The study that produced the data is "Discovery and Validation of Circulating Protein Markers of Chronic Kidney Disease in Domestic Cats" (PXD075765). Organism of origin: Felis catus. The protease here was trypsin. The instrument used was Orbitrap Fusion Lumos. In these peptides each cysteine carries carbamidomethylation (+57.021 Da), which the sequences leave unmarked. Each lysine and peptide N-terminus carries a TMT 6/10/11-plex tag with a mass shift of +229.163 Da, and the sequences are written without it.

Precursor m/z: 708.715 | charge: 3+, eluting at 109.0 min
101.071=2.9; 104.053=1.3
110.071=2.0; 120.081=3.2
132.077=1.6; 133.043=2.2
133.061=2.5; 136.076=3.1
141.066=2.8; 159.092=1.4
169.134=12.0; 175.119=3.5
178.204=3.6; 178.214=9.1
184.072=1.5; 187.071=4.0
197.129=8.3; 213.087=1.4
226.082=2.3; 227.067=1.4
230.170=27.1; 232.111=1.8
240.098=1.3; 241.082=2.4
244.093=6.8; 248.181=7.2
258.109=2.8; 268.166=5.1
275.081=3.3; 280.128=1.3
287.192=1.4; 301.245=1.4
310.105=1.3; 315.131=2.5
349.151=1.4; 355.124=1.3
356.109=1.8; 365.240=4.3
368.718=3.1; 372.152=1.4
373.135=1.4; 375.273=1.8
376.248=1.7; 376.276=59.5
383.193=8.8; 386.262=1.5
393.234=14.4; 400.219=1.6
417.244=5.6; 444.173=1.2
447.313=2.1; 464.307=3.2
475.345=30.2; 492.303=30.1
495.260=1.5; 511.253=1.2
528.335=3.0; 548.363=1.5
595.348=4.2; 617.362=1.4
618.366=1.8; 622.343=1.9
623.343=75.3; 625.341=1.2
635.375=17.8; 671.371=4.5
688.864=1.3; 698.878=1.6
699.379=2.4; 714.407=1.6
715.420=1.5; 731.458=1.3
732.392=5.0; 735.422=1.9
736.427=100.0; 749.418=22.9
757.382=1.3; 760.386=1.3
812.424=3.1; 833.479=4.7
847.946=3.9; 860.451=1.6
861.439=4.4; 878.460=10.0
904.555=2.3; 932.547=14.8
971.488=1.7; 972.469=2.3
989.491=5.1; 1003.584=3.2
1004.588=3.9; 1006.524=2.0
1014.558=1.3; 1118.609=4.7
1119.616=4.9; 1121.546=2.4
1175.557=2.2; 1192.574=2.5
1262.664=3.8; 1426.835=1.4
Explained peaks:
y1 +K	376.276
y2 +V	475.345
y3 +C	635.375
y4 +N	749.418
y5 +E	878.460
y6 +Q	1006.524
y7 +D	1121.546
y8 +A	1192.574
b1 +Y	393.234
b2 +V	492.303
b3 +M	623.343
b4 +L	736.427
b5 +P	833.479
b6 +V	932.547
b7 +A	1003.584
b8 +D	1118.609
y3-H2O	617.362
y4-NH3	732.392
y5-H2O	860.451
y5-NH3	861.439
y6-NH3	989.491
y8-NH3	1175.557
a1	365.240
a2	464.307
a3	595.348
a6	904.555
PV-CO internal	169.134
AD internal	187.071
PV internal	197.129
QE-H2O internal	240.098
DQ internal	244.093
QE internal	258.109
PVA internal	268.166
NC internal	275.081
ADQ internal	315.131
DQE-H2O internal	355.124
QEN internal	372.152
DQE internal	373.135
PVAD internal	383.193
ADQE internal	444.173
PVADQ internal	511.253
immonium Q	101.071
immonium M	104.053
immonium C(cam)	133.043
immonium Y	136.076
tag ion	230.170
b7 M+1	1004.588
b8 M+1	1119.616
Peptide: YVMLPVADQENCVK - 0.99
Chemical formula: C88[13C]8H156N20[15N]2O27S2 | Monoisotopic mass: 2123.1161 Da | Cleavages seen: 13 of 13 | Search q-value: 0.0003 | Residues whose order the peaks leave open: none